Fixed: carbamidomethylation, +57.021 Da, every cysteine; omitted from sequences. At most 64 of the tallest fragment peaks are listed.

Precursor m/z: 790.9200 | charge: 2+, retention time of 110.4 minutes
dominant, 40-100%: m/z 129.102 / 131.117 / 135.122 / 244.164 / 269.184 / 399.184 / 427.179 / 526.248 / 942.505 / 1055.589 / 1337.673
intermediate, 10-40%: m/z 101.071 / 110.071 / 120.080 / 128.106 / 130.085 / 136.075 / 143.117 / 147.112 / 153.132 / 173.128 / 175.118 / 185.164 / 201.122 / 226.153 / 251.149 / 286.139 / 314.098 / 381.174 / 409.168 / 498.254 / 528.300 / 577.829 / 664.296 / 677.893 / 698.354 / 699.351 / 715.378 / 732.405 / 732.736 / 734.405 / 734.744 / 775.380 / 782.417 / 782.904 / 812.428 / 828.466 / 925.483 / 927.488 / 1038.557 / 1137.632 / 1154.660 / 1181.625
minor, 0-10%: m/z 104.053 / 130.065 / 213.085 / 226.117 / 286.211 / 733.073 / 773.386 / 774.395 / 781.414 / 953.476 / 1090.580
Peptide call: [-17.0265]-QDSLVINLNRSNPK
Estimated probability: 0.99
Modified residues: cyclisation to pyroglutamate on the N-terminus
Chemical formula: C67H113N21O23
Bond coverage: 9 of 13
Source protein: FACT complex subunit SPT16 (SUPT16H, Q9Y5B9)
Protein positions: 648-661
Species: Homo sapiens
Neutral mass: 1579.825 Da
Identified fragments: {"147.11": "y1", "244.16": "y2", "715.38": "y6", "828.47": "y7", "942.51": "y8", "1055.59": "y9", "528.30": "y9^2+", "1154.66": "y10", "577.83": "y10^2+", "677.89": "y12^2+", "314.10": "b3", "427.18": "b4", "526.25": "b5", "1337.67": "b12", "129.10": "y1-H2O", "130.09": "y1-NH3", "226.15": "y2-H2O", "698.35": "y6-NH3", "925.48": "y8-NH3", "1038.56": "y9-NH3", "1137.63": "y10-NH3", "409.17": "b4-H2O", "399.18": "a4", "498.25": "a5", "173.13": "SL-CO internal", "201.12": "SL internal", "101.07": "Imm-Q"}

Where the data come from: The material is from Homo sapiens. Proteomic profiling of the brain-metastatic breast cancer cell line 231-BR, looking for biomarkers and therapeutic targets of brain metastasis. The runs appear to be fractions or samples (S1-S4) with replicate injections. The enzyme used for digestion was trypsin. The method of fragmentation was HCD.